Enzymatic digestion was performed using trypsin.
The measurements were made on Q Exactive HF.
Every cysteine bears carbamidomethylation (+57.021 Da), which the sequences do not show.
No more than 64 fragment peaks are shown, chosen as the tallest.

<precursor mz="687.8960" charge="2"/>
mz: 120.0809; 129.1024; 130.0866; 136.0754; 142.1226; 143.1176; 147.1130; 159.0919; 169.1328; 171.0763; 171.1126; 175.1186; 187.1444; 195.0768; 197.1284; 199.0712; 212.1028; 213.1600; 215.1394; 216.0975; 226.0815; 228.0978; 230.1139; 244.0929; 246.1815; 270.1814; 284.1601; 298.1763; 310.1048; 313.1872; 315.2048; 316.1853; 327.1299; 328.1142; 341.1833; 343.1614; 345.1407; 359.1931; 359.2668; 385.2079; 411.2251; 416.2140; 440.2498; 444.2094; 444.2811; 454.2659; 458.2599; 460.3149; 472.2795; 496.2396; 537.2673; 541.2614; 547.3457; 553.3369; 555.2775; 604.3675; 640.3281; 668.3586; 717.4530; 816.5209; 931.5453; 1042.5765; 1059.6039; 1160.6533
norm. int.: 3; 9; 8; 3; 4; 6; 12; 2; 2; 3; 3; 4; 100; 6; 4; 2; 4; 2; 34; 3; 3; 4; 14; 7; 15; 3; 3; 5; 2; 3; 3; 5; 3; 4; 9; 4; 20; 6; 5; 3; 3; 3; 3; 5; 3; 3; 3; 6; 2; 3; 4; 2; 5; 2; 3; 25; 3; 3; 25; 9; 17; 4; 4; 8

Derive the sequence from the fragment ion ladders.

The precursor is at m/z 687.8960, its charge is 2+, and its neutral mass is 1373.777 Da.

y ladder, read from the C-terminal end, beginning with water plus a proton (19.018):
y1 147.1130: +128.0952 = K
y2 246.1815: +99.0685 = V
y3 359.2668: +113.0853 = L/I
y4 460.3149: +101.0481 = T
y5 547.3457: +87.0308 = S
y6 604.3675: +57.0218 = G
y7 717.4530: +113.0855 = L/I
y8 816.5209: +99.0679 = V
y9 931.5453: +115.0244 = D
y10 1059.6039: +128.0586 = Q
y11 1160.6533: +101.0494 = T
The last y ion falls 214.13 short of MH+, which corresponds to a gap (could be L/I + T, in either order)

b series (read from the N-terminus; start 1.007, a proton):
b2 215.1394: +214.1321 = a gap (could be L/I + T, in either order)
b3 316.1853: +101.0459 = T

That gives [gap 214.1321]TQDVLGSTLVK; these steps do not settle the rest. Each L may be isoleucine.

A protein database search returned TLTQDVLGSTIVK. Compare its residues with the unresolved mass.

214.1321 Da is TL, whose residues add up to 214.132.
Calculated mass 1373.777 Da; observed 1373.777 Da.

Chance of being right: 0.99
Annotation: a2+ (187.1444), b2+ (215.1394), y6+ (604.3675), y7+ (717.4530), internal TQD (345.1407), y9+ (931.5453), y2+ (246.1815), internal TQ (230.1139), y1+ (147.1130), y1-H2O+ (129.1024), y8+ (816.5209), y11+ (1160.6533), y1-NH3+ (130.0866), internal QD (244.0929), internal LGST (359.1931), y4+ (460.3149), internal LG-CO (143.1176), y5+ (547.3457), y3+ (359.2668), b3-H2O+ (298.1763), b3+ (316.1853), internal TQDV (444.2094), b2-H2O+ (197.1284), y10+ (1059.6039), internal TQ-H2O (212.1028), internal QDV (343.1614), y10-NH3+ (1042.5765), internal DVLG (385.2079), internal LG (171.1126), internal QD-CO (216.0975), internal TQD-H2O (327.1299), internal VLG (270.1814), b6-H2O+ (640.3281), b5-H2O+ (541.2614), internal VL (213.1600)